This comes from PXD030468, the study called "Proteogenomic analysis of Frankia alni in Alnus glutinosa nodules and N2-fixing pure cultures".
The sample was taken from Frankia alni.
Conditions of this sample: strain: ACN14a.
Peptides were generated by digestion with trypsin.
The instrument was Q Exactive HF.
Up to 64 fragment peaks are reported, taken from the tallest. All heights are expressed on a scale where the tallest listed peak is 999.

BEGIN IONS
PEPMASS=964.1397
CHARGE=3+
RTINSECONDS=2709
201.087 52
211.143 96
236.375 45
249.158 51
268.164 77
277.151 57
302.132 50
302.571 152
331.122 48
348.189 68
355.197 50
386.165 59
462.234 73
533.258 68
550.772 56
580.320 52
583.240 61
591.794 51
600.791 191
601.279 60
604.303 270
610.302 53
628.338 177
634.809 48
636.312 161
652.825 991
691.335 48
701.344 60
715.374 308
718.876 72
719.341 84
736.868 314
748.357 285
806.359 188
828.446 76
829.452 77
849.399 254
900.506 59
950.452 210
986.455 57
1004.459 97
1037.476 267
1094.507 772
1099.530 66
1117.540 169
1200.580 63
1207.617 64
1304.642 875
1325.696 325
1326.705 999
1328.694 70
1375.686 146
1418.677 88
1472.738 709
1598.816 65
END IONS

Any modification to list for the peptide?
Nope.

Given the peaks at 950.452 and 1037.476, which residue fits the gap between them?
The distance between the peaks is 87.024, which fits the residue mass of serine (S), 87.032.

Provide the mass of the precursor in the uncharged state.
With 1.00728 as the proton mass, (m/z − 1.00728) × 3 = 2889.397 Da.

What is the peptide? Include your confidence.
YLAQQDSPTITAEPAPIGSTTGSAAATDR (99%)

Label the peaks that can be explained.
y14++ 652.825, y14 1304.642, y12 1094.507, y16 1472.738, y16++ 736.868, y8 748.357, b5 604.303, y11 1037.476, y9 849.399, y10 950.452, b7 806.359, b10 1117.540, y15 1375.686, b9 1004.459, internal-PI 211.143, b13 1418.677, b6 719.341, internal-PIG 268.164, y4 462.234, y5 533.258, b3 348.189, b10-H2O 1099.530, b11-H2O 1200.580, b2 277.151, b9-H2O 986.455, internal-AE 201.087, a2 249.158, internal-TAE 302.132, internal-PIGS 355.197, internal-QDS 331.122, y7 691.335
Probably mixed in: AADAGSQPSELAISPADVAR [z=2] - b5 386.165, y6 628.338, y7 715.374, y13 1325.696